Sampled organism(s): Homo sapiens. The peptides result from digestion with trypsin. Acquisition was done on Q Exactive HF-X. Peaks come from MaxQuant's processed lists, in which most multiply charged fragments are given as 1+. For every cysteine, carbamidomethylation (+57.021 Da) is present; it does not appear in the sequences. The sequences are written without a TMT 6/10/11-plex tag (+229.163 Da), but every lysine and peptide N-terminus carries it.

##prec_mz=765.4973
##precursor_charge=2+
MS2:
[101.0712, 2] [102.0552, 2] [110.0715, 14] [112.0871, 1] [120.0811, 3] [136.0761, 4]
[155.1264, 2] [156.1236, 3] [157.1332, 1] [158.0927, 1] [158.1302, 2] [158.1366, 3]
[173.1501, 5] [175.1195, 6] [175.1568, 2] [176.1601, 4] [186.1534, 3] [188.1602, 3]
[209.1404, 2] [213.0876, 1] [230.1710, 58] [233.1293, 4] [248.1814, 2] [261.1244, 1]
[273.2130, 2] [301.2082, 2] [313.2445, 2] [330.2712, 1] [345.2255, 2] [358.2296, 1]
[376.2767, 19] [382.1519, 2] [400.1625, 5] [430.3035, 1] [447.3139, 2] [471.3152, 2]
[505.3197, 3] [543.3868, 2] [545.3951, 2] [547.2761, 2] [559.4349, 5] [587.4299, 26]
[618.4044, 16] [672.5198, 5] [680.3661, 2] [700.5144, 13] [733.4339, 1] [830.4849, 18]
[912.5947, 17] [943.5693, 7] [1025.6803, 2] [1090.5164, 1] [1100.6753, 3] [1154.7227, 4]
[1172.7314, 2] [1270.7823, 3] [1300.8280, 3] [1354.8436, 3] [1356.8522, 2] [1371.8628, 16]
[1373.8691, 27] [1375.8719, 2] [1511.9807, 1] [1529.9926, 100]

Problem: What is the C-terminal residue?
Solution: Lysine, symbol K.

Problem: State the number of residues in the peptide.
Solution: Length: 7 residues.

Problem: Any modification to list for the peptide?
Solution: The answer is no.

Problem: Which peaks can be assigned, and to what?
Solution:
- 376.28: y1 +K
- 505.32: y2 +E
- 618.40: y3 +L
- 733.43: y4 +D
- 830.48: y5 +P
- 943.57: y6 +L
- 587.43: b1 +K
- 700.51: b2 +L
- 912.59: b4 +PD
- 1025.68: b5 +L
- 1154.72: b6 +E
- 559.43: a1
- 672.52: a2
- 1529.99: precursor
- 102.06: Imm-E
- 230.17: whole tag

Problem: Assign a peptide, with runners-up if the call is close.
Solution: KLPDLEK
Match confidence: 0.99

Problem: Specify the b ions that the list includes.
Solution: b1, b2, b4, b5 and b6.

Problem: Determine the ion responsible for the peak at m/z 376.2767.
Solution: The ion y1 gives the peak at m/z 376.2767; it corresponds to the last residue (K), charge 1+.

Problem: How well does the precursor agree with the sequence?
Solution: Calc. m/z 765.4971, error +0.2 ppm.

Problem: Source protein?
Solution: Golgi-resident adenosine 3',5'-bisphosphate 3'-phosphatase (BPNT2, Q9NX62), residues 349 to 355.